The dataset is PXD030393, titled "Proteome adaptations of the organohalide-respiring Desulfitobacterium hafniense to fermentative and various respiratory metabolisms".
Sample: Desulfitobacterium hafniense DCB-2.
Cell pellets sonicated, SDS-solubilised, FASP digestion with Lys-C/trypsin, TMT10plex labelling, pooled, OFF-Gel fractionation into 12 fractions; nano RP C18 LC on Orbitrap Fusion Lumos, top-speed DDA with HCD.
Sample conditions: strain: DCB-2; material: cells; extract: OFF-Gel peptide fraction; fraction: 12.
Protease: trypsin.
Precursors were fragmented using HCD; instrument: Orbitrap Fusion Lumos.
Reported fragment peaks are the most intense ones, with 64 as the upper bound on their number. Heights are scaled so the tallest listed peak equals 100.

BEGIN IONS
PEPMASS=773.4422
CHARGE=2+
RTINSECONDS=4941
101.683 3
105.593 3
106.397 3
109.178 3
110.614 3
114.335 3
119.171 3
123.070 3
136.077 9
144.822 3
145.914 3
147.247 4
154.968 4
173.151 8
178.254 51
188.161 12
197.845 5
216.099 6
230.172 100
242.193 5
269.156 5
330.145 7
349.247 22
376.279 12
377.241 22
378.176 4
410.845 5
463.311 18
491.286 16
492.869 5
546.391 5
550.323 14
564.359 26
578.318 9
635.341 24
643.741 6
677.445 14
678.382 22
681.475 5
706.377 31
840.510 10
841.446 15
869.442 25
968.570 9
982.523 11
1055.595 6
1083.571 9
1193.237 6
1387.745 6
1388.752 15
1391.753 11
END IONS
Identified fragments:
mz,ion
376.279,y1
463.311,y2
564.359,y3
677.445,y4
840.510,y5
968.570,y7
1055.595,y8
377.241,b1
491.286,b2
578.318,b3
635.341,b4
706.377,b5
869.442,b6
982.523,b7
1083.571,b8
349.247,a1
550.323,a3
678.382,a5
841.446,a6
216.099,internal SGA
330.145,internal NSGA
136.077,immonium Y
230.172,intact tag
Best candidate: [+229.1629]-FNSGAYLTSK[+229.1629] - 99%
PTMs: a TMT 6/10/11-plex tag on the N-terminus and a TMT 6/10/11-plex tag on K10; Calculated mass: 1544.8604 Da; Mass error: +6.1 ppm; Matched intensity: 69%; Protein's organism: Desulfitobacterium hafniense; Precursor neutral mass: 1544.870 Da; Termini: one end was not made by the enzyme